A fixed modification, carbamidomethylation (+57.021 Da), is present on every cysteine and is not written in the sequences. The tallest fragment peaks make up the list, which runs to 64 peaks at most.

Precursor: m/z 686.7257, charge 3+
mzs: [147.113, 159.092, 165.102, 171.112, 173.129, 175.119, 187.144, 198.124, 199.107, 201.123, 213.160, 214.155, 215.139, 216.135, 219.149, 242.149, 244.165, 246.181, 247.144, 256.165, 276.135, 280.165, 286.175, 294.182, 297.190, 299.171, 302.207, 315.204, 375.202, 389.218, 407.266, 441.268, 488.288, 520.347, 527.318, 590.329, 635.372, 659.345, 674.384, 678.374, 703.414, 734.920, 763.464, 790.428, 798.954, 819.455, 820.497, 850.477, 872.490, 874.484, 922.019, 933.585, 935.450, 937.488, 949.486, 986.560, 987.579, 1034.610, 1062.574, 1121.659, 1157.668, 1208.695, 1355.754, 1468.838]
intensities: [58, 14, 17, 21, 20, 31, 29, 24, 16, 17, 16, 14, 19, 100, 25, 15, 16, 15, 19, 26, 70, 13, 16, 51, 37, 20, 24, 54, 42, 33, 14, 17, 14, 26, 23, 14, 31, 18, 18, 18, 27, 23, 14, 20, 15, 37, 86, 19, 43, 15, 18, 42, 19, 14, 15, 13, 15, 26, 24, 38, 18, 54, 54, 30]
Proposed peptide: SKVFQLFSSTLGKDLLFK
Confidence: almost certain, 99%
Also possible: none
Precursor error: -0.4 ppm | Cleavages seen: 16 of 17 | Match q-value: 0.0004 | Observed mass: 2057.155 Da | Order taken from the database: S1-K2
What each peak is:
ion	m/z
y1	147.113
internal-LG	171.112
internal-TL-CO	187.144
b2-H2O	198.124
b2-NH3	199.107
internal-QL-CO	214.155
internal-TL	215.139
b2	216.135
internal-VF-CO	219.149
internal-QL	242.149
internal-VF	247.144
internal-FQ	276.135
y2	294.182
b3-H2O	297.190
b3	315.204
internal-VFQ	375.202
internal-FQL	389.218
y3	407.266
internal-VFQL	488.288
y4	520.347
b5	590.329
y5	635.372
y12++	678.374
b6	703.414
y13++	734.920
y6	763.464
y14-NH3++	790.428
y14++	798.954
y7	820.497
b7	850.477
y15++	872.490
b16-NH3++	874.484
y16++	922.019
y8	933.585
y9	1034.610
y10	1121.659
y11	1208.695
y12	1355.754
y13	1468.838

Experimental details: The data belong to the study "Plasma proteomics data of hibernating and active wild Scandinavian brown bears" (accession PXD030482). Sample from Ursus arctos arctos. The sample: material: blood plasma (EDTA); extract: 50K MWCO filter permeate. Protease: trypsin. Setup: Q Exactive HF, HCD.